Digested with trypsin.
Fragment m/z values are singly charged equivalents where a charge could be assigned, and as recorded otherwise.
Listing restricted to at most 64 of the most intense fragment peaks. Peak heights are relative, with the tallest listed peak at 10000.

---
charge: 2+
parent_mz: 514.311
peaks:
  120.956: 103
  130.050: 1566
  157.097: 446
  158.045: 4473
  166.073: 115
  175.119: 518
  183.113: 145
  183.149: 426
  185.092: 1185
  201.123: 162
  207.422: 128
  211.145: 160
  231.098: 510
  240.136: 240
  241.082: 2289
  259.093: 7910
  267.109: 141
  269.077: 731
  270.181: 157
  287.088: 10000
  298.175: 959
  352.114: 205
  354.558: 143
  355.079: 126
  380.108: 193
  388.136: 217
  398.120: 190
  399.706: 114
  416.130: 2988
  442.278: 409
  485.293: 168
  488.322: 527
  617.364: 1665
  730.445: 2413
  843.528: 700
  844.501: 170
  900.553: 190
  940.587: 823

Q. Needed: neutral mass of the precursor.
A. Neutral mass: 1026.607 Da; formula: (m/z − 1.00728) × 2.

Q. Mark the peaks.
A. {"y1+": 175.12, "y5+": 617.36, "y6+": 730.45, "y7+": 843.53, "y8+": 940.59, "b2+": 185.09, "b3+": 298.18, "a2+": 157.10, "a3+": 270.18}

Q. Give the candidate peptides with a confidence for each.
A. SPLLDTLLR
Confidence in the match: 99%

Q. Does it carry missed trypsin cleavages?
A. None were missed.

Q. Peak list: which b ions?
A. b2 and b3.